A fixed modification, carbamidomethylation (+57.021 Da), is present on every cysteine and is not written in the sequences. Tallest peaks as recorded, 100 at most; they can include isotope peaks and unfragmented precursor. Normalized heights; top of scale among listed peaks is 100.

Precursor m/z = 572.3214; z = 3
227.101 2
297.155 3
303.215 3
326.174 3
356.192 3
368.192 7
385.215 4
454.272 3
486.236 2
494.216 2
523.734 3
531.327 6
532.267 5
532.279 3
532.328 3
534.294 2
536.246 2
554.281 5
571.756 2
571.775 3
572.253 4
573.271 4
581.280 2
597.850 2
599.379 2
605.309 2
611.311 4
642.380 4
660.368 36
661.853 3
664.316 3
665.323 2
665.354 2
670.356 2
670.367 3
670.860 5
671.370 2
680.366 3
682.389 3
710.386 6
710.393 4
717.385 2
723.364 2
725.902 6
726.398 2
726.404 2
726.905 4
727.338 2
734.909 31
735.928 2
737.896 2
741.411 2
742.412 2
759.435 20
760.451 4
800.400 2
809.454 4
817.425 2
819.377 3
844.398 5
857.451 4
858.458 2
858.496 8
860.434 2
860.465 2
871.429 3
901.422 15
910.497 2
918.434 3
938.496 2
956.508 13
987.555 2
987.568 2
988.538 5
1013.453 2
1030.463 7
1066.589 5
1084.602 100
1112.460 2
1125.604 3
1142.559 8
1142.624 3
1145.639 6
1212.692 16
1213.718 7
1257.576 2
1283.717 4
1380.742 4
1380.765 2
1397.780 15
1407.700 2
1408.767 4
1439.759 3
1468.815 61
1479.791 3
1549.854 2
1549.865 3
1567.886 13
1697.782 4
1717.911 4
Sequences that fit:
#1 FVANAKPEVVEVERK: very high, 99%
PTMs: none
Elemental formula: C77H127N21O23
Theoretical neutral mass: 1713.9414 Da
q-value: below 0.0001
Protein match: Valine--tRNA ligase (valS, A0A3M7L923)
Location: 838-852
Organism: Chryseobacterium nematophagum
Precursor neutral mass: 1713.942 Da
Peak identities:
303.215,y2
531.327,y4
660.368,y5
759.435,y6
858.496,y7
987.555,y8
1084.602,y9
1212.692,y10
642.380,y11^2+
1397.780,y12
1468.815,y13
734.909,y13^2+
1567.886,y14
857.451,b8
956.508,b9
1283.717,b12
741.411,y6-H2O
1066.589,y9-H2O
534.294,y9-NH3^2+
597.850,y10-H2O^2+
1380.742,y12-NH3
725.902,y13-H2O^2+
1549.865,y14-H2O
486.236,b5-NH3
710.393,b7-H2O
356.192,b7-NH3^2+
938.496,b9-H2O
227.101,internal PE
326.174,internal PEV
554.281,internal PEVVE
532.328,y4 13C
726.398,y13-H2O^2+ 13C
726.404,y13-H2O^2+ 13C
726.905,y13-H2O^2+ 13C2
742.412,y6-H2O 13C
858.458,b8 13C

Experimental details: Sample: Chryseobacterium nematophagum. Conditions of this sample: material: culture supernatant (secreted proteins); time: overnight culture; extract: TCA precipitation. Proteins were proteolysed with trypsin. The peptides were measured on timsTOF HT.